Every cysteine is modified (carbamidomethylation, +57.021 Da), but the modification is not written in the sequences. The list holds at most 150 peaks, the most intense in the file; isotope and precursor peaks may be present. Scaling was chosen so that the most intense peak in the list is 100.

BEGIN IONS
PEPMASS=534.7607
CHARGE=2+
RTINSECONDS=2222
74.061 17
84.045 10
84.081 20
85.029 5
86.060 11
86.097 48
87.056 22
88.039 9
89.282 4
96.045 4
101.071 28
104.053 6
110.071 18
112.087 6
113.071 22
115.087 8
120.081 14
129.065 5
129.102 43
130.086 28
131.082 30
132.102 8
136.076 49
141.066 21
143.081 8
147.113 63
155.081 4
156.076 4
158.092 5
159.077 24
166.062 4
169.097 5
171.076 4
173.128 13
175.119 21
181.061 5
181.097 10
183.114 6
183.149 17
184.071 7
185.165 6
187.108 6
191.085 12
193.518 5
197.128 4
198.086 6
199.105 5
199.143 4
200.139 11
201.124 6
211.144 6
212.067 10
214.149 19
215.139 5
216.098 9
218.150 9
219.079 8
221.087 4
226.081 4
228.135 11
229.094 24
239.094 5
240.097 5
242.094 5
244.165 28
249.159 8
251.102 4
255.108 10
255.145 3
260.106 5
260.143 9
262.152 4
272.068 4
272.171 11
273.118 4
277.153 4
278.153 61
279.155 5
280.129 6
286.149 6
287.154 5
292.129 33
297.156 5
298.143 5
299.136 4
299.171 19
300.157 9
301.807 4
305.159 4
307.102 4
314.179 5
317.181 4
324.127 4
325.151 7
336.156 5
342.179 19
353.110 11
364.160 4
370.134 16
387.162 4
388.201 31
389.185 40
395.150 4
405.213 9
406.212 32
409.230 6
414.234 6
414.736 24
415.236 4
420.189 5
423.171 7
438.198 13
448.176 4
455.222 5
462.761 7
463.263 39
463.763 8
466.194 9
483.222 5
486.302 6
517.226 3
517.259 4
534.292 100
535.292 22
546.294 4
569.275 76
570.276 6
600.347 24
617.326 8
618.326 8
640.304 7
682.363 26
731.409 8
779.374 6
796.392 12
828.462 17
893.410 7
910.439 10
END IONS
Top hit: GTNNLYQMK
Probability: 99%
Next best: none
Formula: C45H73N13O15S | Monoisotopic mass: 1067.5070 Da | Backbone bonds with an ion: 7 of 8 | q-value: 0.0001 | Observed mass: 1067.507 Da | Residues whose order the peaks leave open: G1-T2
Explained peaks: 147.113 y1, 278.153 y2, 406.212 y3, 569.275 y4, 682.363 y5, 796.392 y6, 910.439 y7, 159.077 b2, 273.118 b3, 387.162 b4, 129.102 y1-H2O, 130.086 y1-NH3, 260.143 y2-H2O, 388.201 y3-H2O, 389.185 y3-NH3, 779.374 y6-NH3, 893.410 y7-NH3, 141.066 b2-H2O, 255.108 b3-H2O, 370.134 b4-NH3, 483.222 b5-NH3, 131.082 a2, 342.179 int(NNL), 405.213 int(LYQ), 423.171 int(YQM), 74.061 T immonium, 84.045 Q-NH3 immonium, 84.081 K-NH3 immonium, 86.097 L/I immonium, 87.056 N immonium, 101.071 Q immonium, 104.053 M immonium, 136.076 Y immonium, 279.155 y2 13C, 570.276 y4 13C

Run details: Species in the dataset: Bos taurus and Mus musculus. Proteomic profiling of photoreceptor outer segment plasma membrane proteins using label-free quantitation. These runs are mouse retina serial sections (protein distribution across retinal layers) and mouse rod outer segment absolute quantification runs. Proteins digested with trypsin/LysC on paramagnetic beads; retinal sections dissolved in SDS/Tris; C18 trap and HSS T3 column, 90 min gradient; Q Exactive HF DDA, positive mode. Sample details: material: retina serial section; section number: 3. Enzymatic digestion was performed using trypsin. The instrument in this experiment was Q Exactive HF; ions were fragmented by HCD.